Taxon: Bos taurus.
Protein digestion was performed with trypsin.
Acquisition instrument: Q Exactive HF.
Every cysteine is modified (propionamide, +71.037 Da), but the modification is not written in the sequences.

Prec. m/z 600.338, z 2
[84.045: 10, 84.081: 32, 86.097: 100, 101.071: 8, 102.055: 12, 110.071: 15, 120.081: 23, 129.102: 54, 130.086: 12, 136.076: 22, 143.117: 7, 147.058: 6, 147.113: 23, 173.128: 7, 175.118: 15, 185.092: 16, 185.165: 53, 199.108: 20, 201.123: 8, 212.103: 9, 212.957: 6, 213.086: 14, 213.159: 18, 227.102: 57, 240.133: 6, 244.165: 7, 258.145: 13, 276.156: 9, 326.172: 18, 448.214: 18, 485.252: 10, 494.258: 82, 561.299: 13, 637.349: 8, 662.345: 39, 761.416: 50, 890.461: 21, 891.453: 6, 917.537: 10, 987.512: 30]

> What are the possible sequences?
LVPEVTLSGER [probable, 90%]

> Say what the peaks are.
- y1, 175.118
- y4, 448.214
- y5, 561.299
- y6, 662.345
- y7, 761.416
- y8, 890.461
- y9, 987.512
- y9++, 494.258
- b2, 213.159
- y9-H2O++, 485.252
- a2, 185.165
- int(VT-CO), 173.128
- int(PE-CO), 199.108
- int(VT), 201.123
- int(PE), 227.102
- int(LSG-H2O), 240.133
- int(LSG), 258.145
- int(VPE), 326.172
- Imm-E-H2O, 84.045
- Imm-L/I, 86.097
- Imm-E, 102.055